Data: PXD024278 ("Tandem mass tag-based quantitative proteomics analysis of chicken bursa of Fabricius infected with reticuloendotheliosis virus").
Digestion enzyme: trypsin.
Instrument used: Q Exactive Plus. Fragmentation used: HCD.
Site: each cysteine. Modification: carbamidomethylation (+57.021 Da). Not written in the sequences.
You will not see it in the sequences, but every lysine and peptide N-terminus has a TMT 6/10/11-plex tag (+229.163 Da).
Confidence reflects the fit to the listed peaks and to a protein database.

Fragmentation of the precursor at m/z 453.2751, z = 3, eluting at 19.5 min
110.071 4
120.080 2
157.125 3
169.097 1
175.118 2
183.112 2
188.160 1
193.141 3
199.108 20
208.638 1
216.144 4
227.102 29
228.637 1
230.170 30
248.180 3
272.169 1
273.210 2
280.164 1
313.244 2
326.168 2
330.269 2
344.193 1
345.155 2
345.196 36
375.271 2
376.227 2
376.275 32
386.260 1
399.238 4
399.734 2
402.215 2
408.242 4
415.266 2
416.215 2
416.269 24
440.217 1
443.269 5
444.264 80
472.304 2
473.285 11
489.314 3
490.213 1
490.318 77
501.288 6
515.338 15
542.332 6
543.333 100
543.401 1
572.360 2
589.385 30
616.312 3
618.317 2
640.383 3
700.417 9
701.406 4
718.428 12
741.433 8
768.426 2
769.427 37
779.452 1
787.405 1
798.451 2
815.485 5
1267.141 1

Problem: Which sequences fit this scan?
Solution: DVVPEVNK, 0.99

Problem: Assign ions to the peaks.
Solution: b3 (543.333), b2 (444.264), y2 (490.318), b5 (769.427), b1 (345.196), y1 (376.275), y3 (589.385), cleaved tag (230.170), int. PE (227.102), a2 (416.269), int. PE-CO (199.108), a3 (515.338), y4 (718.428), y4-H2O (700.417), a5 (741.433), y5 (815.485), y4-NH3 (701.406), y5-H2O^2 (399.238), y5^2 (408.242), b4 (640.383), int. VPE (326.168), y3-NH3 (572.360), y5-NH3^2 (399.734), y5-NH3 (798.451), y2-H2O (472.304)

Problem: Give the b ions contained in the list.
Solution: b1, b2, b3, b4 and b5.